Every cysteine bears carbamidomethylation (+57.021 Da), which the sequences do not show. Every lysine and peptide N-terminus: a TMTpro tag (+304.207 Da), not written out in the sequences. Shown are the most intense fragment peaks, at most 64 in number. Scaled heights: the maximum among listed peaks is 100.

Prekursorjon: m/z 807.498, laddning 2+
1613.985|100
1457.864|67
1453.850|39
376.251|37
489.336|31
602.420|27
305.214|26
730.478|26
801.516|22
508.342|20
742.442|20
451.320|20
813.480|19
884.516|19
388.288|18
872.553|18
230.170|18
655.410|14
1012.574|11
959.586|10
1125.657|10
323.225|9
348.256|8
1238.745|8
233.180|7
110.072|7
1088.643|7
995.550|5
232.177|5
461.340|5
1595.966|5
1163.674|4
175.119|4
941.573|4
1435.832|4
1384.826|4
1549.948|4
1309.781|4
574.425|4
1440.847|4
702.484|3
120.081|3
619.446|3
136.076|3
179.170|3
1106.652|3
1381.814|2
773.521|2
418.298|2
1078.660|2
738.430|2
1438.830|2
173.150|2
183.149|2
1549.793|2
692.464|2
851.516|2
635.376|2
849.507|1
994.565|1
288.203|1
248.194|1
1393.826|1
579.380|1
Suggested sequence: ALLQAASFGK
Probability correct: 99%
PTMs: only the fixed ones
Monoisotopic mass: 1612.9798 Da
Explained intensity: 68%
Cleavages seen: 9 of 9
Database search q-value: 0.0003
From protein: Vacuolar protein sorting-associated protein 16 homolog (VPS16, A0A9F5IXL9)
Protein positions: 385-394
Order taken from the database: none
Fragment assignments: 120.081 -> Imm-F; 305.214 -> whole tag; 348.256 -> a1; 376.251 -> b1; 451.320 -> y1; 461.340 -> a2; 489.336 -> b2; 508.342 -> y2; 574.425 -> a3; 602.420 -> b3; 655.410 -> y3; 702.484 -> a4; 730.478 -> b4; 742.442 -> y4; 773.521 -> a5; 801.516 -> b5; 813.480 -> y5; 872.553 -> b6; 884.516 -> y6; 941.573 -> b7-H2O; 959.586 -> b7; 994.565 -> y7-H2O; 995.550 -> y7-NH3; 1012.574 -> y7; 1078.660 -> a8; 1088.643 -> b8-H2O; 1106.652 -> b8; 1125.657 -> y8; 1163.674 -> b9; 1238.745 -> y9; 1613.985 -> p

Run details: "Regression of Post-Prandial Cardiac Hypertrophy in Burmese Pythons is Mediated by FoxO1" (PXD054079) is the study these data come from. Organism: Python bivittatus. Experimental condition: material: heart ventricle tissue; mixed: pooled feeding timepoints (TMT multiplex). The protein sample was treated with trypsin for digestion. Spectra from Q Exactive HF-X. Fragment m/z values are singly charged equivalents where a charge could be assigned, and as recorded otherwise.